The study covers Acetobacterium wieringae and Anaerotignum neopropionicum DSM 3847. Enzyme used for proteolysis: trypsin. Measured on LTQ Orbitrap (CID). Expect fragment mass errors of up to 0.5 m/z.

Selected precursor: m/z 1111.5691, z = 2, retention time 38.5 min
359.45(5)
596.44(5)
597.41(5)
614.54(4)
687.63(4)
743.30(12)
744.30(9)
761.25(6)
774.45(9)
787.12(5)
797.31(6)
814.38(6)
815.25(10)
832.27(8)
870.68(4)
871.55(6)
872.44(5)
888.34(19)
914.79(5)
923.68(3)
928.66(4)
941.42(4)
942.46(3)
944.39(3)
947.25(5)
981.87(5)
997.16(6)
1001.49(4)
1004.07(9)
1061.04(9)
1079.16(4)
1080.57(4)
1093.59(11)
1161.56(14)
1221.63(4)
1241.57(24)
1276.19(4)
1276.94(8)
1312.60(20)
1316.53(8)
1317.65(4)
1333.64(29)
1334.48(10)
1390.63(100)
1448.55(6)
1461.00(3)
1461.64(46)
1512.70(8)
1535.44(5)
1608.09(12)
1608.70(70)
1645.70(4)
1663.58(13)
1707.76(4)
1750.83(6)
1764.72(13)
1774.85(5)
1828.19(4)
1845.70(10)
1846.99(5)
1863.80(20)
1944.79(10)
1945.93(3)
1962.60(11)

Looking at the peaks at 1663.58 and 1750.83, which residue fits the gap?
The match is serine (S): gap 87.25, residue mass 87.03.

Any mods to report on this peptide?
Yes. What should be reported: carbamidomethylation on C12.

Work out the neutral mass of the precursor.
Subtract 1.00728 from the m/z and multiply the result by 2: 2221.124 Da.

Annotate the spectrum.
y8	774.45
y9 +N	888.34
y10 +I	1001.49
y11 +C[Carbamidomethyl]	1161.56
y13 +GD	1333.64
y14 +G	1390.63
y15 +A	1461.64
y16 +F	1608.70
y17 +V	1707.76
y18 +G	1764.72
y20++ +LE	1004.07
y21++ +N	1061.04
b7	761.25
b8 +A	832.27
b12	1221.63
b14 +IN	1448.55
b15 +S	1535.44
b17 +GA	1663.58
b18 +S	1750.83
b19 +I	1863.80
b20 +V	1962.60
b7-H2O	743.30
b8-H2O	814.38
b8-NH3	815.25
b17-H2O	1645.70
b19-H2O	1845.70
b20-H2O	1944.79

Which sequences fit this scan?
TNLEGVFAGGDC[Carbamidomethyl]INSGASIVIK
Probability: 0.90

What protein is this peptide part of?
Molybdopterin-dependent oxidoreductase (FXB42_01835, A0A5D0WW32, Acetobacterium wieringae), residues 466 to 487 (not unique: other genes encoding it, 1).

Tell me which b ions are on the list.
b7, b8, b12, b14, b15, b17, b18, b19 and b20.

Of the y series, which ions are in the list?
y8, y9, y10, y11, y13, y14, y15, y16, y17, y18, y20 and y21.

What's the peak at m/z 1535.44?
The peak at m/z 1535.44 comes from b15, that is, the first 15 residues (TNLEGVFAGGDCINS), charge 1+.